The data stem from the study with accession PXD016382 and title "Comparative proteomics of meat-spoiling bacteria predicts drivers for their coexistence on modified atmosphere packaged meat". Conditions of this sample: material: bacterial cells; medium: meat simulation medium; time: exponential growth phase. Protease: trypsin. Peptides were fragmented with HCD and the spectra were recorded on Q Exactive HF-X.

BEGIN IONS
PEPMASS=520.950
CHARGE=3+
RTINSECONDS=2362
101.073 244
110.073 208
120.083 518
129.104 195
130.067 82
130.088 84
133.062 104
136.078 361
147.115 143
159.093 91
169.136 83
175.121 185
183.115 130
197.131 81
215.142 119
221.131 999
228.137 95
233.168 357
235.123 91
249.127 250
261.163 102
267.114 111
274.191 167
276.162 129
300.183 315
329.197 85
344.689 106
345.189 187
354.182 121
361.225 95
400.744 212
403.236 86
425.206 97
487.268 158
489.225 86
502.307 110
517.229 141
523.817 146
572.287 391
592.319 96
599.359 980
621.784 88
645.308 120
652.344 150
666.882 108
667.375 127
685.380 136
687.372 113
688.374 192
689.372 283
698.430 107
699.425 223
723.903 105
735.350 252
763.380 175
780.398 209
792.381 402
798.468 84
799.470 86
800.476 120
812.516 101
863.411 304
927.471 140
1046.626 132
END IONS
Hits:
#1 RVGGSN(deam)YQVPVEVR | good
Modified residues: deamidation on N6; Share of listed intensity explained: 33%; Cleavages seen: 8 of 13; Observed mass: 1559.828 Da; Order not fixed by the main ion series: R1-N6
Fragment annotation: 101.07 is Imm-Q, 120.08 is b2-NH3++, 136.08 is Imm-Y, 175.12 is y1+, 274.19 is y2+, 300.18 is y5++, 403.24 is y3+, 502.31 is y4+, 572.29 is b6+, 599.36 is y5+, 698.43 is y6+, 735.35 is b7+, 863.41 is b8+